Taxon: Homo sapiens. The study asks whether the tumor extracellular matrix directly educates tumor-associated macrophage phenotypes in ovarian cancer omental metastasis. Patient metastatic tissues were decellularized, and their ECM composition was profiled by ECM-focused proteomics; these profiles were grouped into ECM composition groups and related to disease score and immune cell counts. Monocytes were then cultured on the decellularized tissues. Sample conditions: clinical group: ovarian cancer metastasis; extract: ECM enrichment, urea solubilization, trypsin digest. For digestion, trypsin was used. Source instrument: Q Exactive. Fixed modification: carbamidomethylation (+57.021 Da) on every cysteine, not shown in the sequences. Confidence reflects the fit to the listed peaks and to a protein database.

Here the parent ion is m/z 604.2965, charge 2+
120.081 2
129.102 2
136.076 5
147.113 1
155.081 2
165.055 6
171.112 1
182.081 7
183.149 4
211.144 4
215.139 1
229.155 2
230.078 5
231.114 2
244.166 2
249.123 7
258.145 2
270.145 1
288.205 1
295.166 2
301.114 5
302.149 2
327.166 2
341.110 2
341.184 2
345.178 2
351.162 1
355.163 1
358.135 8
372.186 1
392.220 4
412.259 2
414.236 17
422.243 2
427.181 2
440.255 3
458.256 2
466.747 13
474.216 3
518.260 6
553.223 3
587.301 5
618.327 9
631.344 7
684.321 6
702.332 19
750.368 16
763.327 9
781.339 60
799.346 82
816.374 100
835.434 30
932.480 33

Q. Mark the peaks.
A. 136.076: immonium Y; 171.112: b_2; 182.081: y_1; 183.149: internal-PL-CO; 211.144: internal-PL; 230.078: internal-DN; 258.145: b_3; 295.166: y_2; 341.184: b_4-H2O; 345.178: internal-GSTV; 392.220: y_3; 440.255: b_5-H2O; 458.256: b_5; 587.301: b_6; 684.321: b_7-H2O; 702.332: b_7; 799.346: b_8-NH3; 816.374: b_8

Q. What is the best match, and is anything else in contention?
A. IGSTVEDNPLY 0.99

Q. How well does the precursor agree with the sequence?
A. The computed m/z is 604.2957; the error is therefore +1.3 ppm.

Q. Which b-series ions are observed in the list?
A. b2, b3, b5, b6, b7 and b8.

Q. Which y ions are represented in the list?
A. y1, y2 and y3.

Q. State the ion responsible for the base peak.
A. m/z 816.374 represents b_8, namely the first 8 residues (IGSTVEDN), charge 1+.